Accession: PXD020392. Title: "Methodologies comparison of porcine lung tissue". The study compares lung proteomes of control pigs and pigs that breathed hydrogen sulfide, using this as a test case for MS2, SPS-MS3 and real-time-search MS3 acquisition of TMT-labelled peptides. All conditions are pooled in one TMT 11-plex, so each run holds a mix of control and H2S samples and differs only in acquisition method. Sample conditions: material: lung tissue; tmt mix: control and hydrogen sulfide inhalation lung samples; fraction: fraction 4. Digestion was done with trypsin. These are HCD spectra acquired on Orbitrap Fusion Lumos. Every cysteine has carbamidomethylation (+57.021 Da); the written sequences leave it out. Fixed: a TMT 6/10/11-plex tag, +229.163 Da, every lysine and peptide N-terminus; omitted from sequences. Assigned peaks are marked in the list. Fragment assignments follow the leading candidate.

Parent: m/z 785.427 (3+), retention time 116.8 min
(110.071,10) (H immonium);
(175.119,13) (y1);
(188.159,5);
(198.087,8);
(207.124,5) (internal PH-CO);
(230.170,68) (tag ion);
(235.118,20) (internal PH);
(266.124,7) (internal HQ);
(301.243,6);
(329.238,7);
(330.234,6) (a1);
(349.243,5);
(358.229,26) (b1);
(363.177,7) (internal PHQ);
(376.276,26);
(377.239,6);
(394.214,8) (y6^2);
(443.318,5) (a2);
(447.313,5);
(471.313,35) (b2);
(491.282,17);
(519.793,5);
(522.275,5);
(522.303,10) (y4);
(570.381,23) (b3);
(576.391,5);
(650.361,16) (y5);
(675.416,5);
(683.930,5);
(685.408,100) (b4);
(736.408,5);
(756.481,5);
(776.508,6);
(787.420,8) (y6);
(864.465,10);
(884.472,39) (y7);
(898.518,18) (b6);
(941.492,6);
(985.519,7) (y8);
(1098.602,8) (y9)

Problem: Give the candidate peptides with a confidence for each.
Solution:
#1 QLVDVNTGAELTPHQTFVR, 99%

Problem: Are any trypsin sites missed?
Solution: Count: 0.

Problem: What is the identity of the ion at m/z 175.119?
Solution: For m/z 175.119, the assignment is y1: the last residue (R), charge 1+.

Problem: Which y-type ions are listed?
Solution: y1, y4, y5, y6, y7, y8 and y9.

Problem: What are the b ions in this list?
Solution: b1, b2, b3, b4 and b6.